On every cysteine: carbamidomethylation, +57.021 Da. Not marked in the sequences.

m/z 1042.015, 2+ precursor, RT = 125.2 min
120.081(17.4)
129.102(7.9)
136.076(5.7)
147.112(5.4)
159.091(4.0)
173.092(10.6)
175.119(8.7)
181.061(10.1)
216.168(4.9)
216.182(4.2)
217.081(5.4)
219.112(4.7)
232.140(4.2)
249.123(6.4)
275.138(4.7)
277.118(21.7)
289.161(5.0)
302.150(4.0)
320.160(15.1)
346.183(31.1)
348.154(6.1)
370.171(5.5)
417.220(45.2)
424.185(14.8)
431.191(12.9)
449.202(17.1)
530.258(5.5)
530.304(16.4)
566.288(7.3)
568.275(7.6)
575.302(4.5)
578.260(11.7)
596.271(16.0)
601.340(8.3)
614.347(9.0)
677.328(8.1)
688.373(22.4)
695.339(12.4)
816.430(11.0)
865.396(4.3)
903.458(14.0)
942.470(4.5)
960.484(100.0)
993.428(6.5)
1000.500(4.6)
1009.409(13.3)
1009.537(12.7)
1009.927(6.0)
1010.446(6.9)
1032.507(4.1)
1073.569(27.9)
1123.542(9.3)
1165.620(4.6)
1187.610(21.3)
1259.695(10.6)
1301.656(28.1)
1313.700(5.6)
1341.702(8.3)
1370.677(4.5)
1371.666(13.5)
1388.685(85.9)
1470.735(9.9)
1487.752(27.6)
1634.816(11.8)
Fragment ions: 175.119 y1 +R, 232.140 y2 +G, 289.161 y3 +G, 346.183 y4 +G, 417.220 y5 +A, 530.304 y6 +I, 601.340 y7 +A, 688.373 y8 +S, 816.430 y9 +Q, 903.458 y10 +S, 960.484 y11 +G, 1073.569 y12 +I, 1187.610 y13 +N, 1301.656 y14 +N, 1388.685 y15 +S, 1487.752 y16 +V, 1634.816 y17 +F, 173.092 b2 +TA, 320.160 b3 +F, 449.202 b4 +E, 596.271 b5 +F, 695.339 b6 +V, 1010.446 b9 +SNN, 1123.542 b10 +I, 942.470 y11-H2O, 1370.677 y15-H2O, 1371.666 y15-NH3, 1470.735 y16-NH3, 302.150 b3-H2O, 431.191 b4-H2O, 578.260 b5-H2O, 677.328 b6-H2O, 993.428 b9-NH3, 568.275 a5, 219.112 internal-AF, 249.123 internal-FE-CO, 277.118 internal-FE, 348.154 internal-AFE, 424.185 internal-FEF, 120.081 F immonium
Top candidate: TAFEFVSNNIGSQSAIAGGGR
How sure: 99%
Alternatives: none in contention
Elemental formula: C89H139N27O31 | Share of listed intensity explained: 82% | Cleavages seen: 19 of 20 | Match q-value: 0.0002 | Precursor neutral mass: 2082.015 Da | Stretches of unproven order: T1-A2

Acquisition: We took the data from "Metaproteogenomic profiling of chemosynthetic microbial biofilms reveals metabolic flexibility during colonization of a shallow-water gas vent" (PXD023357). Recorded for this sample: organism: microbial mat metagenome (Epsilon- and Gammaproteobacteria); material: filamentous microbial biofilm; setting: shallow-water marine gas vent, about 3 m depth; extract: total protein, Laemmli buffer and urea, in-gel trypsin digest; method: label-free nanoLC-MS/MS, C18, Q Exactive HF, data-dependent acquisition. Digest: trypsin.